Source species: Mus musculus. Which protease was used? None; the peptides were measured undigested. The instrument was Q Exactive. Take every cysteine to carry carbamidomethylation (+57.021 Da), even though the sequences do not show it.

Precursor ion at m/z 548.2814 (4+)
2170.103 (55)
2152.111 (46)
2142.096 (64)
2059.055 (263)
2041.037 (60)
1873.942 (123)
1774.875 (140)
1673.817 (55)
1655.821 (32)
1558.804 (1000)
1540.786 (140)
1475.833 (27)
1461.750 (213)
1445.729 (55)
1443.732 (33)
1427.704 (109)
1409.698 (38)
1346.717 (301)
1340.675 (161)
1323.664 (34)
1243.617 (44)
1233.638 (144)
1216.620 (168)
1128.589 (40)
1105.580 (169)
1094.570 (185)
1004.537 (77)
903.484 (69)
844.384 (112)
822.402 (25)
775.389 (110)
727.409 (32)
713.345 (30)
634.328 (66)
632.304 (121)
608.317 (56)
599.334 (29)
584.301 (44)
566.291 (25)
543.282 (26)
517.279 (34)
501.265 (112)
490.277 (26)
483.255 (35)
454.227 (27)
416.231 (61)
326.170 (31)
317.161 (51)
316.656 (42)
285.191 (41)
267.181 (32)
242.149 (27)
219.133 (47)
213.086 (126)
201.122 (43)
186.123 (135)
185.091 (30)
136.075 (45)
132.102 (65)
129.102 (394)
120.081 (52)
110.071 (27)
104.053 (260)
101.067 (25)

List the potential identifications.
MGKVTDPDIQTTKGRDLDSL (confidence 99%)

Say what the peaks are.
104.053  immonium M
132.102  y(1)
185.091  internal-DP-CO
186.123  internal-GK
201.122  y(2)-H2O
213.086  internal-DP
219.133  y(2)
242.149  internal-IQ
285.191  internal-GKV
316.656  b(6) 2+
317.161  b(3)
326.170  internal-PDI
416.231  b(4)
454.227  internal-PDIQ
501.265  y(18) 4+
517.279  b(5)
608.317  y(11)-H2O 2+
632.304  b(6)
775.389  y(7)
844.384  b(8)
903.484  y(8)
1004.537  y(9)
1105.580  y(10)
1216.620  y(11)-NH3
1233.638  y(11)
1346.717  y(12)
1443.732  y(13)-H2O
1461.750  y(13)
1540.786  y(14)-H2O
1558.804  y(14)
1655.821  y(15)-H2O
1673.817  y(15)
1774.875  y(16)
1873.942  y(17)
2059.055  y(19)